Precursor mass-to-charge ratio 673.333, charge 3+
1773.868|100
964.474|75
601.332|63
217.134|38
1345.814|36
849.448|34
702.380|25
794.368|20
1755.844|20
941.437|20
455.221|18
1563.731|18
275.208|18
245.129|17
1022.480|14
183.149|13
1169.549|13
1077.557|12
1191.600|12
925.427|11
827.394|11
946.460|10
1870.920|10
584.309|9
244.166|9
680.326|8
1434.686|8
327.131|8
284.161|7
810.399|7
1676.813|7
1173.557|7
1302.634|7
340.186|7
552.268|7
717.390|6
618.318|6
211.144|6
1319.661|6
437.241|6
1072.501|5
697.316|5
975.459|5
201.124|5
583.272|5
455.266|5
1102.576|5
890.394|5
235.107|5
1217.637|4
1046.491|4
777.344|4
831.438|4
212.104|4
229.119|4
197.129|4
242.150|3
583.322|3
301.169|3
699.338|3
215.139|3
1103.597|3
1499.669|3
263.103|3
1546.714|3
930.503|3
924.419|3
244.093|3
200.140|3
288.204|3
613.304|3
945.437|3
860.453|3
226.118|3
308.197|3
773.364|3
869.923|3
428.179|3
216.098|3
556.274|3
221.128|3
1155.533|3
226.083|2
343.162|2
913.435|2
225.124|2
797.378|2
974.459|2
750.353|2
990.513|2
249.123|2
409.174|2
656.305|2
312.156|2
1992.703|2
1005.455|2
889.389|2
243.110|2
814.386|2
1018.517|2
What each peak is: 275.208: y2, 601.332: y5, 301.169: y5^2+, 702.380: y6, 849.448: y7, 964.474: y8, 1077.557: y9, 1191.600: y10, 1319.661: y11, 1434.686: y12, 1563.731: y13, 1676.813: y14, 1773.868: y15, 1870.920: y16, 245.129: b2, 455.266: b4, 584.309: b5, 699.338: b6, 827.394: b7, 941.437: b8, 1169.549: b10, 583.322: y5-18, 831.438: y7-18, 946.460: y8-18, 1302.634: y11-17, 1546.714: y13-17, 773.364: y13-18^2+, 1755.844: y15-18, 924.419: b8-17, 217.134: a2, 183.149: int(PL-28), 201.124: int(ID-28), 211.144: int(PL), 212.104: int(PN), 216.098: int(DQ-28), 221.128: int(FT-28), 229.119: int(ID), 235.107: int(DF-28), 243.110: int(QN), 244.093: int(DQ), 249.123: int(FT), 263.103: int(DF), 308.197: int(PPL), 327.131: int(PND), 340.186: int(PLE), 343.162: int(NID), 428.179: int(TPND), 437.241: int(PPLE), 552.268: int(PPLED), 583.272: int(PLEDQ), 680.326: int(PPLEDQ), 697.316: int(PLEDQN)
Putative peptide: FPPLEDQNIDFTPNDKK, probability 0.99
Modifications: none
Molecular formula: C91H136N22O30
Monoisotopic mass: 2016.9793 Da
Share of listed intensity explained: 72%
Bond coverage: 13 of 16
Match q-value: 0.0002
Taxon: Saccharomyces cerevisiae

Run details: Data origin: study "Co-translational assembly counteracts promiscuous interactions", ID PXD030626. Origin (species): Saccharomyces cerevisiae. Strep-Tactin affinity pull-down eluates reduced (TCEP), alkylated (IAA), S-trap tryptic digestion, OASIS desalting; nano-LC C18 (50 cm) 90 min gradient, data-dependent HCD on Orbitrap Fusion Lumos. Protease: trypsin. The mass spectrometer was Orbitrap Fusion Lumos. The software merged each recognised isotope cluster into one peak at charge 1.